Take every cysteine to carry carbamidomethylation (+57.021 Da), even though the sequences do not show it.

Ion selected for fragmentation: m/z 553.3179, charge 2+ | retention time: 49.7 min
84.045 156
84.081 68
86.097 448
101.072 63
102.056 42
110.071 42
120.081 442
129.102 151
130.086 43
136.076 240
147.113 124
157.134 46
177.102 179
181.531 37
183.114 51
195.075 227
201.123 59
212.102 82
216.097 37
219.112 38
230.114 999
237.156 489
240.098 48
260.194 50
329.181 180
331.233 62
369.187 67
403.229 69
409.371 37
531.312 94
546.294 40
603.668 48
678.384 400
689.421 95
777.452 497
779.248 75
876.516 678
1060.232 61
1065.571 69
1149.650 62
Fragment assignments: b2+ (230.114), y8+ (876.516), y7+ (777.452), imm(L/I) (86.097), imm(F) (120.081), y6+ (678.384), b3+ (329.181), imm(E-H2O) (84.045), y1-H2O+ (129.102), y1+ (147.113), y5+ (531.312), b2-H2O+ (212.102), imm(K-NH3) (84.081), imm(Q) (101.072), y3+ (331.233), y2+ (260.194), y1-NH3+ (130.086), imm(E) (102.056), FA internal (219.112)
Sequence: TQVVFAEALK (prob. 99%)
Molecular formula: C51H84N12O15
Mass error: +3.0 ppm
Backbone bonds with an ion: 7 of 9
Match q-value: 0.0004

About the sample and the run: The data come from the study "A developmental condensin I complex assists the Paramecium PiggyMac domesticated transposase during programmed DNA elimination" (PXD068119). Sample organism: Paramecium tetraurelia. Protease for the digest: trypsin. For these measurements the instrument was timsTOF Pro 2.